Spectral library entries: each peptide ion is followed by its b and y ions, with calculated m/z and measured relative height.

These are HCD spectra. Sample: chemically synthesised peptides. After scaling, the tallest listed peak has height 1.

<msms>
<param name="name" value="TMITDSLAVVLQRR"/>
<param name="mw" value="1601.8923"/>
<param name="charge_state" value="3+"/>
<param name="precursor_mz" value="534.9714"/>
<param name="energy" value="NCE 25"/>
<peak_mz>233.095 346.180 521.330 578.844 629.367 685.909 751.430</peak_mz>
<i>0.170 0.020 0.030 0.070 0.460 1.000 0.040</i>
<assignment>"b2" "b3" "y9²⁺" "y10²⁺" "y11²⁺" "y12²⁺" "y13²⁺"</assignment>
</msms>

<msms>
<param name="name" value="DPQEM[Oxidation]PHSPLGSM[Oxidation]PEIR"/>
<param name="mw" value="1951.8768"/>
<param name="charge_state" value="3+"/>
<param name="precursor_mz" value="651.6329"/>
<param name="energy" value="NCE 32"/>
<peak_mz>175.119 213.087 257.653 288.203 331.171 341.146 426.171 469.687 470.188 508.266 514.298 551.782 617.224 661.334 668.838 748.366 805.387 806.877 870.906 918.471 1015.524 1102.556</peak_mz>
<i>0.520 0.380 0.140 0.460 0.040 0.250 0.060 0.120 0.260 0.530 1.000 0.130 0.120 0.150 0.350 0.130 0.570 0.240 0.160 0.140 0.580 0.250</i>
<assignment>"y1" "b2" "y4²⁺" "y2" "y5²⁺" "b3" "b7²⁺" "b8²⁺" "b4" "y9²⁺" "y4" "y10²⁺" "b5" "y5" "y12²⁺" "y6" "y7" "y14²⁺" "y15²⁺" "y8" "y9" "y10"</assignment>
</msms>

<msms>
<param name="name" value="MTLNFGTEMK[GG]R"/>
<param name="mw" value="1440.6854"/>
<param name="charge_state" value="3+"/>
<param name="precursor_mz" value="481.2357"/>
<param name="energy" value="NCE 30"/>
<peak_mz>175.119 233.095 274.652 346.180 389.697 417.257 418.208 460.222 491.742 548.297 548.764 605.306 607.291 655.830 664.312 677.340 778.388 835.409 982.477 1096.520</peak_mz>
<i>0.270 0.440 0.060 0.020 0.080 0.400 0.040 0.290 0.230 0.910 0.150 0.100 0.070 0.070 0.080 0.790 0.630 1.000 0.560 0.310</i>
<assignment>"y1" "b2" "y3²⁺" "b3" "y5²⁺" "y2" "y6²⁺" "b4" "y7²⁺" "y3" "y8²⁺" "y9²⁺" "b5" "y10²⁺" "b6" "y4" "y5" "y6" "y7" "y8"</assignment>
</msms>

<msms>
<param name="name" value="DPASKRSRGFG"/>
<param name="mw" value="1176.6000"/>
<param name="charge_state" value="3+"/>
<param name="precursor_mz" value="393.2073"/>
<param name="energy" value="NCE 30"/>
<peak_mz>213.087 340.185 404.233 447.749 483.267 523.262 531.794</peak_mz>
<i>0.030 0.010 0.030 0.280 1.000 0.090 0.320</i>
<assignment>"b2" "y6²⁺" "y7²⁺" "y8²⁺" "y9²⁺" "y5" "y10²⁺"</assignment>
</msms>

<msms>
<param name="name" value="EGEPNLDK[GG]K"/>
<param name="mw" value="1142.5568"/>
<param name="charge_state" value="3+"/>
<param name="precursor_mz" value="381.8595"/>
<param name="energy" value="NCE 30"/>
<peak_mz>147.113 187.071 195.129 309.184 316.114 389.251 414.732 504.278 527.210 617.362 731.405 828.457</peak_mz>
<i>0.260 0.370 0.030 0.050 0.120 0.920 0.720 1.000 0.140 0.580 0.570 0.060</i>
<assignment>"y1" "b2" "y2²⁺" "y4²⁺" "b3" "y2" "y6²⁺" "y3" "b5" "y4" "y5" "y6"</assignment>
</msms>